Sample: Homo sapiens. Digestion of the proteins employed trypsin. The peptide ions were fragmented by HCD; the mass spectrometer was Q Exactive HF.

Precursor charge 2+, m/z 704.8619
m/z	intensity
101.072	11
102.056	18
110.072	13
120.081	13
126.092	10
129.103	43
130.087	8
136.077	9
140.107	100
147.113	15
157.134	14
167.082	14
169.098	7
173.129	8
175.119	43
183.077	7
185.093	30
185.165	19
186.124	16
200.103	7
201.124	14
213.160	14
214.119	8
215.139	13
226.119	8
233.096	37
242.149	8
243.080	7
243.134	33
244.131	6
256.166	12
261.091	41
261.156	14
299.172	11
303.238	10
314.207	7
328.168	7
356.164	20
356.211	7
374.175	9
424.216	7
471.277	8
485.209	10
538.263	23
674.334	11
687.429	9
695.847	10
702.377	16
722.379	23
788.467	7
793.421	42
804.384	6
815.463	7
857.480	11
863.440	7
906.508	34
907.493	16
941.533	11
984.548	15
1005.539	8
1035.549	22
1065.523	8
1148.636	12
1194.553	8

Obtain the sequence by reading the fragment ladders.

The precursor is at m/z 704.8619, its charge is 2+, and its neutral mass is 1407.709 Da.

With water plus a proton (19.018) as the starting point, the y ladder from the C-terminus reads:
y1 147.113: +128.095 = K
y2 261.156: +114.043 = N
y3 424.216: +163.060 = Y
y4 538.263: +114.047 = N
y(n) 722.379: +184.116 = possibly A + L/I (order not shown)
y(n) 793.421: +71.042 = A
y(n) 906.508: +113.087 = L/I
y(n) 1035.549: +129.041 = E
y(n) 1148.636: +113.087 = L/I
Step from the last y ion to MH+: 260.08 = possibly E + M (order not shown)

b series, N-terminal residue first, counted from a proton (1.007):
b2 261.091: +260.084 = possibly E + M (order not shown)
b3 374.175: +113.084 = L/I

Sequence with mass gaps: <260.084>LELA<184.116>NYNK. Read L as L or I.

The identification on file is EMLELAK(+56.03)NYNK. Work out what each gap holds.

The gap of 260.084 is EM, calculated 260.083.
The gap of 184.116 is K(+56.03), calculated 184.121.
Whole peptide: calculated 1407.707 Da, measured 1407.709.

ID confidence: 90%
Labelled peaks: a1 (102.056); y1-H2O (129.103); y1-NH3 (130.087); imm(Y) (136.077); y1 (147.113); a2 (233.096); b2-H2O (243.080); y2-NH3 (244.131); b2 (261.091); y2 (261.156); b3-H2O (356.164); b3 (374.175); y3 (424.216); b4-H2O (485.209); y4 (538.263); y5 (722.379); y6 (793.421); y7 (906.508); y8 (1035.549); y9 (1148.636)